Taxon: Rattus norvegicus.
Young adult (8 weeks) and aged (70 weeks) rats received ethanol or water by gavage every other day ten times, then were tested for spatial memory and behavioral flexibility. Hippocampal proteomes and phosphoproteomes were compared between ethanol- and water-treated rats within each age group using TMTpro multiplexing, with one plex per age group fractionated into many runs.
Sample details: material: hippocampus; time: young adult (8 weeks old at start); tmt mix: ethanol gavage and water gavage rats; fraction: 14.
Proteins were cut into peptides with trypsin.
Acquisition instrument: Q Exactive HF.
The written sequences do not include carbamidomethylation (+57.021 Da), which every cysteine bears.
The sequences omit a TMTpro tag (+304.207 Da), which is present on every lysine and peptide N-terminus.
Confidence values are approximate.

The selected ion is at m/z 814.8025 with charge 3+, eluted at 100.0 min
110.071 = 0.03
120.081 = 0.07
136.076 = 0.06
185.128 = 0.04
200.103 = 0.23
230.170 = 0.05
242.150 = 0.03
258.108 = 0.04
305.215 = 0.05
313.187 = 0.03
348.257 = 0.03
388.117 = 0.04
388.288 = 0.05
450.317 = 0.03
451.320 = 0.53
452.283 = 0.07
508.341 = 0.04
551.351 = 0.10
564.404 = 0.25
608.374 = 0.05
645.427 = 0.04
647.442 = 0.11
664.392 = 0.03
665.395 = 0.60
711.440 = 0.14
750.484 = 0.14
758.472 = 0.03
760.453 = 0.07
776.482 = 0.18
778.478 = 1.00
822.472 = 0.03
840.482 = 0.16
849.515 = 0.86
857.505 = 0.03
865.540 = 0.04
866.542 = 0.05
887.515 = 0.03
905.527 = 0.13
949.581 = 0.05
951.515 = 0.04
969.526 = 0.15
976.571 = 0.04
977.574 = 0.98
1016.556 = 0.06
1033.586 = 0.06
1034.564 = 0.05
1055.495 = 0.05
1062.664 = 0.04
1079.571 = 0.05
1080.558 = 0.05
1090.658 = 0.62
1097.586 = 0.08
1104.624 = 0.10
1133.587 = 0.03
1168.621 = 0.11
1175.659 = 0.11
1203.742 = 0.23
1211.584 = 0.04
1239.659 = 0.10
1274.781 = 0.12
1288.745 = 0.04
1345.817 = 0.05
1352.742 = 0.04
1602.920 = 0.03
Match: FVGGIAQIIAAQEEM[Oxidation]LK
Probability: 0.99
Lower-ranked matches: none in contention
Calculated monoisotopic mass: 2441.3849 Da; Precursor mass error: +0.3 ppm; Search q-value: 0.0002; Precursor neutral mass: 2441.386 Da
Ion assignments:
451.320,y1
564.404,y2
711.440,y3
840.482,y4
969.526,y5
1097.586,y6
1168.621,y7
1239.659,y8
1352.742,y9
452.283,b1
551.351,b2
608.374,b3
665.395,b4
778.478,b5
849.515,b6
977.574,b7
1090.658,b8
1203.742,b9
1274.781,b10
1345.817,b11
1602.920,b13
647.442,y3-CH4SO
776.482,y4-CH4SO
822.472,y4-H2O
905.527,y5-CH4SO
951.515,y5-H2O
1033.586,y6-CH4SO
1079.571,y6-H2O
1080.558,y6-NH3
1104.624,y7-CH4SO
1175.659,y8-CH4SO
1288.745,y9-CH4SO
750.484,a5
949.581,a7
1062.664,a8
185.128,internal-IA
200.103,internal-AQ
242.150,internal-QI
258.108,internal-QE
313.187,internal-IAQ
120.081,Imm-F
305.215,cleaved tag